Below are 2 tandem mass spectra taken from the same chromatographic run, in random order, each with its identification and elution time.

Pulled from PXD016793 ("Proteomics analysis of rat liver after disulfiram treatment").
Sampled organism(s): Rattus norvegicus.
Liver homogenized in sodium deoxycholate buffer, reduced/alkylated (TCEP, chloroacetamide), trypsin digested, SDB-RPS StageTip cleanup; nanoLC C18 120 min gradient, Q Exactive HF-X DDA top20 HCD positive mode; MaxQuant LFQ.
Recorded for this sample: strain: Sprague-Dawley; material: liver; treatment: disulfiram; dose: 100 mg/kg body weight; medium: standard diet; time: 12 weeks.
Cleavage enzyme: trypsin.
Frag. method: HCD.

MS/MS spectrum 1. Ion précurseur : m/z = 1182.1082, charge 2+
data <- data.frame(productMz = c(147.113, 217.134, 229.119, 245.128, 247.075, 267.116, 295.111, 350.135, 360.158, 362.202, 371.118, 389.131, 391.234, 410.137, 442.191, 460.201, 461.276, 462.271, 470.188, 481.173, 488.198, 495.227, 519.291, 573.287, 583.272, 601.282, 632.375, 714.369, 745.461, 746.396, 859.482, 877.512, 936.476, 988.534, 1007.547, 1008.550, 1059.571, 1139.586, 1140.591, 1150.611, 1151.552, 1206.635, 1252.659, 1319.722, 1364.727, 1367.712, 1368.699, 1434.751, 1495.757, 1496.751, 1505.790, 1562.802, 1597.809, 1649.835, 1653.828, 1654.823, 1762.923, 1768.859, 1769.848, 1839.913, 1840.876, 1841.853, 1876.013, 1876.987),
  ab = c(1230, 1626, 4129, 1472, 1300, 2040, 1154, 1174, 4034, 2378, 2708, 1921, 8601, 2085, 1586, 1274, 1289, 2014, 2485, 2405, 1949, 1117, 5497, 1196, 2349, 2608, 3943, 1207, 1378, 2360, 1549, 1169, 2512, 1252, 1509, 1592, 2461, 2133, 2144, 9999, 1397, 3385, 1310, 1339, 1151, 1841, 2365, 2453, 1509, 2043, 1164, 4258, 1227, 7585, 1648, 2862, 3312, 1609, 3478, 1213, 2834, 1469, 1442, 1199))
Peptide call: ESGDVLLSGADIFAELGEVVSGAK [99%]
Fragment annotation: 147.113 y1, 362.202 y4, 371.118 b4-H2O, 389.131 b4, 460.201 a5, 461.276 y5, 470.188 b5-H2O, 488.198 b5, 573.287 a6, 583.272 b6-H2O, 601.282 b6, 714.369 b7, 746.396 y8, 859.482 y9, 988.534 y10, 1059.571 y11, 1206.635 y12, 1319.722 y13, 1434.751 y14, 1505.790 y15, 1562.802 y16, 1649.835 y17, 1762.923 y18, 1876.013 y19
RT: 136.5 min

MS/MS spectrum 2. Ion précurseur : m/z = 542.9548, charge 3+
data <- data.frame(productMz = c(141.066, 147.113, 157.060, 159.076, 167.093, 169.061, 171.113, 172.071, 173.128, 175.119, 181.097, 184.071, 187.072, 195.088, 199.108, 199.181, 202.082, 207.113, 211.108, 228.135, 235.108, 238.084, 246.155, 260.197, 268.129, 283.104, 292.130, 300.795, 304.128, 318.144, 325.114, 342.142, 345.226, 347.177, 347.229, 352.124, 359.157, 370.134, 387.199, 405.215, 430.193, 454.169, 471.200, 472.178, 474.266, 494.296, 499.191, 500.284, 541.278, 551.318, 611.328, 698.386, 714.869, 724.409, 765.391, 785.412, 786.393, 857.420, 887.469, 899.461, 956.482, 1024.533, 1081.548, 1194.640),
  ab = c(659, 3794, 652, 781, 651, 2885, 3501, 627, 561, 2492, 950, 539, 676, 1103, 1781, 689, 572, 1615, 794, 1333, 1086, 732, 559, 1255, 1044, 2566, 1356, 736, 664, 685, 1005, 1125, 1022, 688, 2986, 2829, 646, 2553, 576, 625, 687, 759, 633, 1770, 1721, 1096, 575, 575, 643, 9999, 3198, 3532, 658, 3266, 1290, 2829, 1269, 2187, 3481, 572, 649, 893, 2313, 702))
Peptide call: PTSFLGHYLHEVAR [90%]
Fragment annotation: 171.113 a2, 175.119 y1, 181.097 b2-H2O, 199.108 b2, 246.155 y2, 268.129 b3-H2O, 345.226 y3, 405.215 internal SFLG, 474.266 y4, 541.278 y9²⁺, 611.328 y5, 714.869 y12²⁺, 724.409 y6, 765.391 y13²⁺, 887.469 y7, 1024.533 y8, 1081.548 y9, 1194.640 y10
RT: 90.2 min